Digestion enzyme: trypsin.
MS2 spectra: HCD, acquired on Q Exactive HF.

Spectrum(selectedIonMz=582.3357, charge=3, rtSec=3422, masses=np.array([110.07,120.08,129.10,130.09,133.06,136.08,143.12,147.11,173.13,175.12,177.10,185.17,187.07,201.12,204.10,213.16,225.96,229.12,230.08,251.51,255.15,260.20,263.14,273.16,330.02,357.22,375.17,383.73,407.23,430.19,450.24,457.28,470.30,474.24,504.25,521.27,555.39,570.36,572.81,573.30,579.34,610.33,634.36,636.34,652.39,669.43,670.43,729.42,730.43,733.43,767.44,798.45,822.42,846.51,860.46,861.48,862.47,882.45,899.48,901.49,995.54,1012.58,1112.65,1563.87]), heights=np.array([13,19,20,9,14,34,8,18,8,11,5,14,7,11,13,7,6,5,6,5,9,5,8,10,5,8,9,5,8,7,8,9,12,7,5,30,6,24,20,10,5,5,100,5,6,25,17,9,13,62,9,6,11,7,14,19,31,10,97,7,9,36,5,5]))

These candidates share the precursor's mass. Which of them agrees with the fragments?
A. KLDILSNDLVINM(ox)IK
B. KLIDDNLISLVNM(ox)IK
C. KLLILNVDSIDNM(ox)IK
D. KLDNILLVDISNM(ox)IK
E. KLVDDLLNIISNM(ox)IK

A. In terms of matched b and y ions, the counts are 13 for A, 7 for B, 4 for C, 5 for D and 4 for E.

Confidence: 99%
Fragment matches: y5+ at 634.36, b8+ at 899.48, y6+ at 733.43, b9+ at 1012.58, y4+ at 521.27, y6-CH4SO+ at 669.43, y5-CH4SO+ at 570.36, y10-H2O++ at 572.81, y1-H2O+ at 129.10, y1+ at 147.11, b6+ at 670.43, internal LV-CO at 185.17, b4+ at 470.30, internal LS at 201.12, b8-NH3+ at 882.45, y10-NH3++ at 573.30, b9-NH3+ at 995.54, y4-CH4SO+ at 457.28, y1-NH3+ at 130.09, b7-NH3+ at 767.44, internal INM(ox) at 375.17, internal LS-CO at 173.13, b8++ at 450.24, y3+ at 407.23, b3+ at 357.22, y7+ at 846.51, internal VINM(ox) at 474.24, internal LSND at 430.19, internal LV at 213.16, b6-H2O+ at 652.39, internal ND at 230.08, internal LD at 229.12, y2+ at 260.20, b7-H2O++ at 383.73, y4-NH3+ at 504.25